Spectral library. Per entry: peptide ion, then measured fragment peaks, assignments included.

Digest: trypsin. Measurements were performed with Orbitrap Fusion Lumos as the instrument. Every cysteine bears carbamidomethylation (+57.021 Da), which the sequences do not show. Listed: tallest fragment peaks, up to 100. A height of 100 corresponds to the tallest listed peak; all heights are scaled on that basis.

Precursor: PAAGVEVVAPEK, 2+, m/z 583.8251
-----
(110.08,7)
(120.08,8)
(129.10,31) y1-H2O
(130.09,8) y1-NH3
(136.08,16)
(141.10,47) a2
(147.08,9)
(147.11,25) y1
(169.10,60) b2
(175.12,21)
(183.15,8)
(185.09,8)
(192.10,6)
(197.13,6)
(199.11,11) int(PE-CO)
(209.10,20)
(212.10,8)
(215.14,22)
(217.08,7)
(223.16,15)
(226.12,9)
(227.10,15) int(PE)
(228.14,7) int(AGV)
(229.12,8) int(VE)
(234.11,11)
(237.13,7)
(240.13,23) b3
(243.14,8)
(244.17,15)
(247.11,6)
(251.15,7)
(258.15,8) y2-H2O
(259.12,7)
(273.14,17)
(275.17,7)
(276.16,8) y2
(286.14,6) int(GVE)
(289.16,16)
(297.16,23) b4
(299.17,6) int(AAGV)
(301.13,8)
(313.19,11) y6-NH3++
(317.18,10)
(341.15,10)
(355.20,11) y3-H2O
(357.18,10) int(AGVE)
(368.23,12) a5
(371.24,7)
(373.21,100) y3
(385.21,8) int(GVEV)
(396.23,11) b5
(444.25,51) y4
(456.25,15)
(461.25,11)
(499.26,17)
(525.27,20) b6
(527.29,12)
(543.31,16) y5
(555.31,9)
(567.29,11)
(574.30,14)
(581.27,10)
(591.26,10)
(591.36,8)
(598.32,14)
(624.34,16) b7
(626.35,13)
(642.38,15) y6
(647.28,9)
(669.31,13)
(680.37,13)
(687.38,21)
(689.32,11)
(697.39,6)
(702.39,13)
(723.41,9) b8
(753.40,9)
(771.42,35) y7
(772.41,20)
(790.37,18)
(819.38,9)
(822.37,6)
(851.43,7)
(903.45,16)
(909.42,8)
(910.40,6)
(923.46,16)
(924.45,25)
(927.51,36) y9
(981.53,25) y10-NH3
(998.55,70) y10
(1004.50,6)
(1010.46,6)
(1011.45,14)
(1053.49,9)
(1069.59,58) y11
(1108.47,11)
(1125.48,6)
(1126.49,24)
(1145.52,10)
-----
Posterior probability: 0.99

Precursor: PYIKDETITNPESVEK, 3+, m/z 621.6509
-----
(175.12,3)
(187.11,2) int(SV)
(187.14,3) int(TI-CO)
(199.11,3) int(PE-CO)
(215.14,2) int(TI)
(216.10,4) int(TN)
(227.10,6) int(PE)
(233.13,18) a2
(237.12,3)
(240.13,2)
(242.19,2) int(IK)
(244.13,2) int(KD)
(249.16,2)
(258.14,5) y2-H2O
(261.12,18) b2
(263.14,2)
(276.16,7) y2
(280.14,2)
(296.12,5) int(PES-H2O)
(298.14,2) int(ESV-H2O)
(314.14,8) int(PES)
(316.15,2) int(ESV)
(357.21,2) y3-H2O
(367.20,2)
(374.21,5) b3
(375.22,4) y3
(384.67,4)
(385.21,3)
(395.19,6)
(410.17,2)
(413.20,6) int(PESV)
(456.21,3)
(462.26,18) y4
(474.22,2) int(KDET)
(502.30,2) b4
(509.24,3)
(514.25,3)
(524.24,2)
(542.25,8) int(PESVE)
(557.26,2)
(559.31,2)
(560.26,2)
(569.29,5)
(573.29,5) y5-H2O
(587.30,6)
(591.30,8) y5
(599.32,3) b5-H2O
(600.29,2)
(610.29,2)
(617.33,5) b5
(628.30,2)
(652.33,4)
(670.34,7) y6-H2O
(672.39,3)
(682.37,2)
(688.35,100) y6
(700.38,4)
(718.38,2) a6
(728.36,2) b6-H2O
(732.36,2)
(746.37,7) b6
(750.36,2)
(757.39,2)
(767.36,2)
(784.39,2) y7-H2O
(785.37,5) y7-NH3
(802.40,26) y7
(811.40,2)
(813.36,2)
(819.42,8) a7
(828.47,3)
(829.41,26) b7-H2O
(835.45,2)
(847.42,31) b7
(860.41,3)
(869.40,2)
(885.43,3) y8-H2O
(887.48,3)
(897.47,2)
(903.45,33) y8
(912.44,2)
(914.50,6)
(915.47,2)
(930.46,5)
(932.50,15)
(942.49,6) b8-H2O
(948.46,3)
(960.51,6) b8
(1016.53,4) y9
(1030.54,4)
(1043.54,7) b9-H2O
(1061.54,3)
(1117.57,2) y10
(1128.60,4)
(1175.59,2) b10
(1361.64,2) y12
(1482.72,4)
(1489.73,3) y13
(1597.74,11)
(1677.82,3)
-----
Posterior probability: 0.99